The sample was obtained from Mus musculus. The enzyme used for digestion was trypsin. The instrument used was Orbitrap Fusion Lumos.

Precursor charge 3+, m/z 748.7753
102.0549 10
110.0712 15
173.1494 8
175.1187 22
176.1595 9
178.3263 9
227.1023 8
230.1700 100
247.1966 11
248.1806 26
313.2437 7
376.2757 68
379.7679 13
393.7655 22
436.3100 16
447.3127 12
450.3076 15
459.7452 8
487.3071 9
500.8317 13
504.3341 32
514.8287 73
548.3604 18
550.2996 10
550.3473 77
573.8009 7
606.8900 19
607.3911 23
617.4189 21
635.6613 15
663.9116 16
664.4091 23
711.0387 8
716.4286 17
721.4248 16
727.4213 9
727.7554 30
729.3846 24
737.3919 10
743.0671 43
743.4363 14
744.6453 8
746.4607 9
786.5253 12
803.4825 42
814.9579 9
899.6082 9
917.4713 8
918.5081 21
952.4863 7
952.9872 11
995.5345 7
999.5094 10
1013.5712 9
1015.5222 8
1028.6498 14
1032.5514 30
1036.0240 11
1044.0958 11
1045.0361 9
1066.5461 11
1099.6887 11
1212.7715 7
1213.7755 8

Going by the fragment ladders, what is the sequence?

Precursor neutral mass is 2243.304 Da (m/z 748.7753, charge state 3+).

y series, C-terminal end first, starting from the mass of water plus a proton (19.018):
y1 376.2757: +357.2579 = K(+229.16)
y2 504.3341: +128.0584 = Q
y3 617.4189: +113.0848 = L/I
y4 746.4607: +129.0418 = E
y5 803.4825: +57.0218 = G
y6 918.5081: +115.0256 = D
y7 1032.5514: +114.0433 = N
Difference between MH+ and the last y ion: 1211.76 = residues left unassigned

b ladder from the N-terminus, baseline proton = 1.007:
b ion 786.5253: +785.5180 = residues left unassigned
b ion 899.6082: +113.0829 = L/I
b ion 1028.6498: +129.0416 = E
b ion 1099.6887: +71.0389 = A
b ion 1212.7715: +113.0828 = L/I

What the steps support is [785.5180]LEALNDGELQK(tmt); they leave the rest open. Each L may be isoleucine.

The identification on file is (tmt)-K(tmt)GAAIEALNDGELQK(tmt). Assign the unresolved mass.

(tmt)-K(tmt)GAA accounts for the 785.5180 gap (calc. 785.517).
Calculated mass 2243.309 Da; observed 2243.304 Da.

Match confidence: 99%
Peaks accounted for: 102.0549 [immonium E], 230.1700 [intact tag], 376.2757 [y_1], 393.7655 [b_4++], 450.3076 [b_5++], 487.3071 [y_2-NH3], 504.3341 [y_2], 514.8287 [b_6++], 550.3473 [b_7++], 606.8900 [b_8++], 607.3911 [b_8++ isotope], 617.4189 [y_3], 663.9116 [b_9++], 664.4091 [b_9++ isotope], 721.4248 [b_10++], 746.4607 [y_4], 786.5253 [b_4], 803.4825 [y_5], 899.6082 [b_5], 918.5081 [y_6], 1015.5222 [y_7-NH3], 1028.6498 [b_6], 1032.5514 [y_7], 1099.6887 [b_7], 1212.7715 [b_8], 1213.7755 [b_8 isotope]